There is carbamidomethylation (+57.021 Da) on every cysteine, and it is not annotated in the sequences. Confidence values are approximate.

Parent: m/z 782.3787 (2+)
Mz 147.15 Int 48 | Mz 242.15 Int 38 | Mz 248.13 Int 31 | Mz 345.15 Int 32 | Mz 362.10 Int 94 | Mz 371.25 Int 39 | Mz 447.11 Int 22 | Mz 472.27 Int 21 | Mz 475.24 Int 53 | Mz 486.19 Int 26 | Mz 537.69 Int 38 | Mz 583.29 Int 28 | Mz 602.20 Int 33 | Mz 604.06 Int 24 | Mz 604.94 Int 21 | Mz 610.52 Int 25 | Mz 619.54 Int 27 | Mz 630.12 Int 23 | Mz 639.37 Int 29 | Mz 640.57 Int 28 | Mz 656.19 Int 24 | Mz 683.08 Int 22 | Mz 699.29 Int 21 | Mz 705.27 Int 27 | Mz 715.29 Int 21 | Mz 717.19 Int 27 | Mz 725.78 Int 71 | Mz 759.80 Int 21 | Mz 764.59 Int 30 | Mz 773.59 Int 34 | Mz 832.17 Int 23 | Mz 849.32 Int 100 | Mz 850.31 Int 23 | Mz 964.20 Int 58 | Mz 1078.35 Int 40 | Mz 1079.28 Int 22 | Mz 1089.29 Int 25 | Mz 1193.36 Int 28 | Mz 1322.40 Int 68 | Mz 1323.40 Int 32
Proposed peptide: IKEDNN[Deamidated]GSTEINTK
Certainty: 0.98
Alternatives: none found
Modified residues: deamidation on N6 | Theoretical neutral mass: 1562.7424 Da | Precursor mass error: +0.3 ppm | Intensity explained: 68%
Peaks accounted for: 147.15 -> y1, 248.13 -> y2, 362.10 -> y3, 475.24 -> y4, 604.06 -> y5, 705.27 -> y6, 849.32 -> y8, 964.20 -> y9, 1078.35 -> y10, 1193.36 -> y11, 1322.40 -> y12, 725.78 -> y13(2+), 242.15 -> b2, 371.25 -> b3, 486.19 -> b4, 715.29 -> b6, 1089.29 -> b10, 832.17 -> y8-NH3, 583.29 -> b5-NH3, 773.59 -> prec-H2O(2+), 850.31 -> y8+i, 1079.28 -> y10+i, 1323.40 -> y12+i

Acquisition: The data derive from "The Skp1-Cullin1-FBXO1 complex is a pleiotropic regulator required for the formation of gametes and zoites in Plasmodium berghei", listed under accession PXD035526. Organism(s): Plasmodium berghei anka. The study examines the role of the SKP1/Cullin1/FBXO1 E3 ubiquitin ligase complex across Plasmodium berghei development. These runs are anti-HA co-immunoprecipitations of HA-tagged complex components (for example RBX1, SKP1, FBXO1, FBXL2, CDPK1) from purified gametocytes or ookinetes, compared with untagged wild-type controls, to identify interacting proteins. The sample: strain: ANKA; extract: anti-HA co-immunoprecipitation. The fragment scans are low resolution (about ±0.5 m/z).